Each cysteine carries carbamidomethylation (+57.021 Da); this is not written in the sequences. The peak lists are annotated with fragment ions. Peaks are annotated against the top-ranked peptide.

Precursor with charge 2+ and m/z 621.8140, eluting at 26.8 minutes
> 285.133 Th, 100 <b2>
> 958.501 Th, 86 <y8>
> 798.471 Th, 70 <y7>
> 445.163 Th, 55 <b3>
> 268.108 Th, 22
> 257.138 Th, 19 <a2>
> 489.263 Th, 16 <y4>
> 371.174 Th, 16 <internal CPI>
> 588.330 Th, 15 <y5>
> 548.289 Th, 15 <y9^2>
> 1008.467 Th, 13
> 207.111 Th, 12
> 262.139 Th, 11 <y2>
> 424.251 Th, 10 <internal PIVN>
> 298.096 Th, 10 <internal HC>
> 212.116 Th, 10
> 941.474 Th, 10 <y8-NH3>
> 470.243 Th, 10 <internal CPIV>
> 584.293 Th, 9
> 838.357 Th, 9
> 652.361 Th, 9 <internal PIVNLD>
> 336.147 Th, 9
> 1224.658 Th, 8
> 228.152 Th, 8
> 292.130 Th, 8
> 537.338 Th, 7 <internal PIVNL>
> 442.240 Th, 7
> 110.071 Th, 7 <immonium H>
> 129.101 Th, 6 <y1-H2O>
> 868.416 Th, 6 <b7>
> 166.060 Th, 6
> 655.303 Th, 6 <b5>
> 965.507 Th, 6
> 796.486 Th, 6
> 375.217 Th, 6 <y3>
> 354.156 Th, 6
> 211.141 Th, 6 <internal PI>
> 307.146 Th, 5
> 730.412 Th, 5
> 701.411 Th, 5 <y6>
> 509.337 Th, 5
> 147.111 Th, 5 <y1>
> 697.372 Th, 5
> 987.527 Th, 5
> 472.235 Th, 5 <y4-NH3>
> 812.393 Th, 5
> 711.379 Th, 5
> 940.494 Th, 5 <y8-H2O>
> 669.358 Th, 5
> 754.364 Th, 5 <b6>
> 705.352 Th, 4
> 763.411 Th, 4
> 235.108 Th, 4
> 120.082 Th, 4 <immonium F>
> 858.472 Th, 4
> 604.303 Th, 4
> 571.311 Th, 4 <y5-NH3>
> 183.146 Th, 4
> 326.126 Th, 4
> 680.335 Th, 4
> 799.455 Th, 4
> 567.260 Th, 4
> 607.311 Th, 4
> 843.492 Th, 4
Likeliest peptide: FHCPIVNLDK
Match probability: 99%
Mods: only the fixed ones | Theoretical neutral mass: 1241.6227 Da | Error: -7.4 ppm | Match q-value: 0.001 | Observed mass: 1241.613 Da

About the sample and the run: Phosphorylation and O-GlcNAcylation of the Plum pox virus coat protein were mapped in virions purified from different hosts and virus strains. This run is a phosphopeptide-enriched sample of virions from Prunus persica infected with the PPV-5'BD-GFP clone. The sample: material: purified virions; extract: phosphopeptide enrichment (IMAC). Peptides were produced with trypsin as the protease. Instrument for these spectra: TripleTOF 5600.